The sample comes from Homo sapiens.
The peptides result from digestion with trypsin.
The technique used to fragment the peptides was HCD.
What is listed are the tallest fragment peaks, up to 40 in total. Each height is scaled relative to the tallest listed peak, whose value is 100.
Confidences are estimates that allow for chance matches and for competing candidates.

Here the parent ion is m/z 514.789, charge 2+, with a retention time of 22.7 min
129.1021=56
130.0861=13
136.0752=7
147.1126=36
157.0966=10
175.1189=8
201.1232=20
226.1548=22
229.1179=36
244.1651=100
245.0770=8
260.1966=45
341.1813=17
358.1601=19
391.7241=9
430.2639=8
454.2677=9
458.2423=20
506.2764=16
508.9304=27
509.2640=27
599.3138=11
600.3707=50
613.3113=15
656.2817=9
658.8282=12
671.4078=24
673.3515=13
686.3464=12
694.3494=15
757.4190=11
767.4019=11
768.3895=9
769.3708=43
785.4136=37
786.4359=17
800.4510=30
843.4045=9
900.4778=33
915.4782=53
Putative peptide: LDEAPKDIK
Conf.: fairly high
PTMs: none
Calculated monoisotopic mass: 1027.5550 Da
Share of listed intensity explained: 57%
Protein: Ubiquitin-like modifier-activating enzyme ATG7 (ATG7, O95352)
Neutral mass: 1027.563 Da
Stretches of unproven order: P5-D7
Peak assignments: 147.11 is y1+, 260.20 is y2+, 600.37 is y5+, 671.41 is y6+, 800.45 is y7+, 915.48 is y8+, 458.24 is y8++, 229.12 is b2+, 358.16 is b3+, 769.37 is b7+, 129.10 is y1-H2O+, 130.09 is y1-NH3+, 391.72 is y7-H2O++, 201.12 is a2+, 506.28 is parent-NH3++, 226.15 is PK internal, 245.08 is DE internal, 341.18 is PKD internal, 454.27 is PKDI internal
Likely also present: KNIQDSVPK (2+), giving 244.17 is y2+, 430.26 is y4+, 599.31 is b5+, 673.35 is y6+, 686.35 is b6+, 785.41 is b7+, 786.44 is y7+, 900.48 is y8+